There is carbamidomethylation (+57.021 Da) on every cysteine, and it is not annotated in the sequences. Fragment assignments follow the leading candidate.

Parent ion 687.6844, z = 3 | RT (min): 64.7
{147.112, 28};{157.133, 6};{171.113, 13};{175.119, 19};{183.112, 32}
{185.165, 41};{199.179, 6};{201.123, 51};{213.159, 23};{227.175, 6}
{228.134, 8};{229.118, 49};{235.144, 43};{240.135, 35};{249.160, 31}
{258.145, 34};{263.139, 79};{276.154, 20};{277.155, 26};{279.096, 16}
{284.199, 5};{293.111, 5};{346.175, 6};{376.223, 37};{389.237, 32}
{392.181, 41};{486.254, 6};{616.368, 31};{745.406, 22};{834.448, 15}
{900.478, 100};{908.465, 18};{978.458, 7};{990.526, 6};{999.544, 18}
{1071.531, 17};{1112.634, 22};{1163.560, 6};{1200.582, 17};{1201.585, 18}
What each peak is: {"147.112": "y1", "276.154": "y2", "389.237": "y3", "616.368": "y6", "745.406": "y7", "908.465": "y8", "1071.531": "y9", "1200.582": "y10", "229.118": "b2", "392.181": "b3", "258.145": "y2-18", "201.123": "a2", "228.134": "internal GAV", "284.199": "internal AVI", "376.223": "internal YLV", "486.254": "internal VEKE", "1201.585": "y10 iso1"}
Best hit: LDYLVEKEYYEGAVIEK (99%)
Mods: none | Monoisotopic mass: 2060.0354 Da | Order not shown by the fragments: L1-D2, L4-K7, G12-V14

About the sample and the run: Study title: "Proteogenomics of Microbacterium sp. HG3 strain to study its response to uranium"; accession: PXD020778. In terms of species, the sample is from Microbacterium sp. Experimental condition: strain: HG3. The proteins underwent trypsin digestion. The data come from Q Exactive HF.